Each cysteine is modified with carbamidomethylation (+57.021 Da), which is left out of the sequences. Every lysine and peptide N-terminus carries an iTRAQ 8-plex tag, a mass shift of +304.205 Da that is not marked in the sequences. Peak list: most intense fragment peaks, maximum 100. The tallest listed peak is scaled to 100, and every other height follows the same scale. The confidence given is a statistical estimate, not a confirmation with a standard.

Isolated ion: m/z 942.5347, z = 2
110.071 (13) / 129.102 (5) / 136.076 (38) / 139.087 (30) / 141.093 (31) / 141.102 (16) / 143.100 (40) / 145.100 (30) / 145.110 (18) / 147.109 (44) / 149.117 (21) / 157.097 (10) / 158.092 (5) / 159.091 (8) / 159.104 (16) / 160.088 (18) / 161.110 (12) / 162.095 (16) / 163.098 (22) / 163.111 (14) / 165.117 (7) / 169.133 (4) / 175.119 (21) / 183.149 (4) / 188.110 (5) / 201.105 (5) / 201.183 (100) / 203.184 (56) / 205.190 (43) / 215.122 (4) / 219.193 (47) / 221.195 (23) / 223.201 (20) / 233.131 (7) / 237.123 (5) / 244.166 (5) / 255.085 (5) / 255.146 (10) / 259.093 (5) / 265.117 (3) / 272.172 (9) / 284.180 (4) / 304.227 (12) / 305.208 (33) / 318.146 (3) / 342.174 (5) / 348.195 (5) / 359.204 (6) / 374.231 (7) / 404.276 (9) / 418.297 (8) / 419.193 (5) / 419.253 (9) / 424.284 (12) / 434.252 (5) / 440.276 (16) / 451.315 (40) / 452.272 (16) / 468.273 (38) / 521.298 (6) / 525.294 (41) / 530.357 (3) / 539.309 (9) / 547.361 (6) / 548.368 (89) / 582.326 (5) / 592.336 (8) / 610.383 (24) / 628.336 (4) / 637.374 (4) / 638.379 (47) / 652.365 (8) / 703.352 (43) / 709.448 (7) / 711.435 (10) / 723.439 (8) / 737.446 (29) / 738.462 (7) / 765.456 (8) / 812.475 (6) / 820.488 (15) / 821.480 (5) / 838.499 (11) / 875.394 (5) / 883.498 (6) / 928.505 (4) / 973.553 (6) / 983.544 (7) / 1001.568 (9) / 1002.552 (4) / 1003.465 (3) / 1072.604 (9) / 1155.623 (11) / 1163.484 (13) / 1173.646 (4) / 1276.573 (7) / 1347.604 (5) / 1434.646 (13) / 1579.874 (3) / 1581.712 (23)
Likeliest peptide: YGLVTYATYPK
How sure: 99%
Modified residues: only the fixed ones; Formula: C76[13C]14H138N18[15N]2O23; Bond coverage: 10 of 10; Neutral mass: 1883.055 Da
Annotated peaks: 136.08 is Y immonium; 440.28 is a1; 451.32 is y1; 468.27 is b1; 525.29 is b2; 530.36 is y2-18; 548.37 is y2; 610.38 is a3; 638.38 is b3; 709.45 is a4; 711.44 is y3; 737.45 is b4; 812.48 is y4; 820.49 is b5-18; 838.50 is b5; 983.54 is b6-18; 1001.57 is b6; 1072.60 is b7; 1155.62 is b8-18; 1173.65 is b8

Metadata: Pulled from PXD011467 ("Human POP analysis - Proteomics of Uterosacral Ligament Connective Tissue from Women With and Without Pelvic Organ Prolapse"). Material from Homo sapiens was analysed. Sample details: material: uterosacral ligament connective tissue. Digestion: trypsin. The data come from Q Exactive.